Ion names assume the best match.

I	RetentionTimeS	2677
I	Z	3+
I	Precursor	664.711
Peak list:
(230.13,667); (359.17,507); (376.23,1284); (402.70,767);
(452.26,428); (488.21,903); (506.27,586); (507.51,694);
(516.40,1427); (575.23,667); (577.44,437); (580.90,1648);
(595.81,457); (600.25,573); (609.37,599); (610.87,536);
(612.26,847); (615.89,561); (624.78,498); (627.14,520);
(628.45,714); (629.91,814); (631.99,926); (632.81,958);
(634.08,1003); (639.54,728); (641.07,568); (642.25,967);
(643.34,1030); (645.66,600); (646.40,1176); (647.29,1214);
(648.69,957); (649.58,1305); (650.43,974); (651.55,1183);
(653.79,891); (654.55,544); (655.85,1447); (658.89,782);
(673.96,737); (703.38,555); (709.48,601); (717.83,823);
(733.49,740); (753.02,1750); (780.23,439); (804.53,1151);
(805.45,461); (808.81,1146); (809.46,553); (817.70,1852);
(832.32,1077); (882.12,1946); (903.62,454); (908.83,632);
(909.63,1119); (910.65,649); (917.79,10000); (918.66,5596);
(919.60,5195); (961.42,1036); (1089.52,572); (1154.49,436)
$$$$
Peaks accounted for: 817.70 y11^2, 753.02 y10^2, 580.90 y6^2, 516.40 y5^2, 376.23 y1, 646.40 b4, 804.53 y3, 832.32 b6, 961.42 b7, 488.21 b2, 733.49 y2, 673.96 y8^2, 575.23 b3, 709.48 y9^2, 1089.52 b8, 703.38 b5, 805.45 y3 iso1, 903.62 y4, 452.26 y4^2
Peptide candidates:
#1 (+229.16)-EESAGEEQVAK(+229.16)K(+229.16): 0.99
Modified residues: a TMT 6/10/11-plex tag on the N-terminus, a TMT 6/10/11-plex tag on K11 and a TMT 6/10/11-plex tag on K12
Monoisotopic mass: 1991.1144 Da
Share of listed intensity explained: 25%
Cleavages seen: 11 of 11
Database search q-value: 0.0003
Protein: Neurofilament light polypeptide (Nefl, P08551)
Protein positions: 530-541
Protein's organism: Mus musculus
Residues the ladder does not order: none

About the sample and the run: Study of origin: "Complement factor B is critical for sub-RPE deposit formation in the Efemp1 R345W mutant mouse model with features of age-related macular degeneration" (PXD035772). Organism: Mus musculus. Cleavage enzyme: trypsin. Acquisition details: instrument Orbitrap Fusion Lumos, fragmentation CID. MS2 resolution: low (0.5 m/z tolerance).